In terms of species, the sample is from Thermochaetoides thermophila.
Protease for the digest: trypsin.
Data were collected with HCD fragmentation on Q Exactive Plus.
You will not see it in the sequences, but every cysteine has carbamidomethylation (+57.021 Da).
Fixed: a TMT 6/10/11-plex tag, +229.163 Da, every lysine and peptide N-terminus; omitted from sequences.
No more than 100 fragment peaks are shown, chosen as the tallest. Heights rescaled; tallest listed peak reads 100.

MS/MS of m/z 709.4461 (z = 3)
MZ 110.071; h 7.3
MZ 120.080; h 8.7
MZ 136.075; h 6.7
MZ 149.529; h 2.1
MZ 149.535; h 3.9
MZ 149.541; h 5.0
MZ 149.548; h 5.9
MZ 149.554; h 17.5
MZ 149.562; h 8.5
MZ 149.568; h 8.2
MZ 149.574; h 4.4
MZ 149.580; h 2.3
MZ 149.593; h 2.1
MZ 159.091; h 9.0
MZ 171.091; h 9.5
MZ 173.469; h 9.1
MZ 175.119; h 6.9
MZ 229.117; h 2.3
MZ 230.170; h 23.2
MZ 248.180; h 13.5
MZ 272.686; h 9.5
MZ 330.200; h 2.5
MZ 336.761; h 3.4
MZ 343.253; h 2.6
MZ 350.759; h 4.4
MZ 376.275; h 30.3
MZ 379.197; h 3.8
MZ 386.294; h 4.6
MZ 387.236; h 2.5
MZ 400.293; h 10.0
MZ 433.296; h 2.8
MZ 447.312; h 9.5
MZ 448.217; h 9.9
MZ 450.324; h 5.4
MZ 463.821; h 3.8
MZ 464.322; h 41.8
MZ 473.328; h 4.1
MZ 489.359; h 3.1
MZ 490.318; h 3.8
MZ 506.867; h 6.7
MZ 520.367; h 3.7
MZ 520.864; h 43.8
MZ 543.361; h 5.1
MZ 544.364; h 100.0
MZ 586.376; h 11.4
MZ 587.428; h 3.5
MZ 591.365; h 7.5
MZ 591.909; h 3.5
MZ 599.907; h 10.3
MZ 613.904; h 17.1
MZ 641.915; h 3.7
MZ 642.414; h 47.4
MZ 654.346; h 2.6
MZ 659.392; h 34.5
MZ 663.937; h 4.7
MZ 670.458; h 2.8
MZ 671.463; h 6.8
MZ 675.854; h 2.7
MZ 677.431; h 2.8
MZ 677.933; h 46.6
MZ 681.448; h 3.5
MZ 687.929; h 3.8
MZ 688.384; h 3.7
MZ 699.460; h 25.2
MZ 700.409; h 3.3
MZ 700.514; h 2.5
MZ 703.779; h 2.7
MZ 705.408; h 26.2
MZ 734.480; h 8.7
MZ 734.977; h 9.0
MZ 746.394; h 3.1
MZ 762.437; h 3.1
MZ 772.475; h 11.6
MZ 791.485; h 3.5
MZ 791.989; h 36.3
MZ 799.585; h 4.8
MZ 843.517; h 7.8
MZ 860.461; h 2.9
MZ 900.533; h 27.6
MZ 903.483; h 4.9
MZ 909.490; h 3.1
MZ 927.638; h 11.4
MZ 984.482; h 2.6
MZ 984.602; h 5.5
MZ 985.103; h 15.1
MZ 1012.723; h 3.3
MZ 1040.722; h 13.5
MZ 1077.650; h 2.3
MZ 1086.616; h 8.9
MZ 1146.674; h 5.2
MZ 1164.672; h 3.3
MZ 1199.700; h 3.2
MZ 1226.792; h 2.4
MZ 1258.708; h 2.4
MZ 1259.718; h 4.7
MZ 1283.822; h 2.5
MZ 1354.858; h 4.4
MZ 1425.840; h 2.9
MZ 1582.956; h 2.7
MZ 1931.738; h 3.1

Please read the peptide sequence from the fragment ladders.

The precursor's neutral mass is 2125.316 Da, given m/z 709.4461 and charge 3+.

y series from the C-terminal end, starting value H2O + H+ (19.018):
y1 376.275: +357.257 = K(+229.16)
y2 447.312: +71.037 = A
y3 544.364: +97.052 = P
y4 659.392: +115.028 = D
y5 772.475: +113.083 = L/I
y6 843.517: +71.042 = A
y7 900.533: +57.016 = G
y8 1086.616: +186.083 = W
y9 1199.700: +113.084 = L/I
From the final y ion to the full peptide (MH+): 926.62 = residues not identified by this step

b series, read from the N-terminus, starting from a proton (1.007):
b1 587.428: +586.421 = K(+229.16) with the terminal +229.16
b2 700.514: +113.086 = L/I
b3 799.585: +99.071 = V
b4 927.638: +128.053 = Q
b5 1040.722: +113.084 = L/I
b6 1226.792: +186.070 = W
b7 1283.822: +57.030 = G
b8 1354.858: +71.036 = A
b10 1582.956: +228.098 = a gap, perhaps D + L/I, or E + V, or M + P, or N + N
From the last b ion up to MH+ less water: 525.36 = residues not identified by this step

Match = KLVQLWGAIDPAK, mass (calc.) = 2125.323 Da. The masses do not tell L from I, so that choice is not read from the ladders.

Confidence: 99%
Fragment assignments: 376.275 (y1) | 447.312 (y2) | 544.364 (y3) | 272.686 (y3(2+)) | 659.392 (y4) | 330.200 (y4(2+)) | 772.475 (y5) | 843.517 (y6) | 900.533 (y7) | 1086.616 (y8) | 1199.700 (y9) | 587.428 (b1) | 700.514 (b2) | 350.759 (b2(2+)) | 799.585 (b3) | 400.293 (b3(2+)) | 927.638 (b4) | 464.322 (b4(2+)) | 1040.722 (b5) | 520.864 (b5(2+)) | 1226.792 (b6) | 613.904 (b6(2+)) | 1283.822 (b7) | 642.414 (b7(2+)) | 1354.858 (b8) | 677.933 (b8(2+)) | 734.480 (b9(2+)) | 1582.956 (b10) | 791.989 (b10(2+)) | 705.408 (y11-17(2+)) | 1012.723 (a5) | 703.779 (parent-17(3+)) | 229.117 (ID internal) | 159.091 (imm W) | 230.170 (intact tag) | 734.977 (b9(2+) 13C)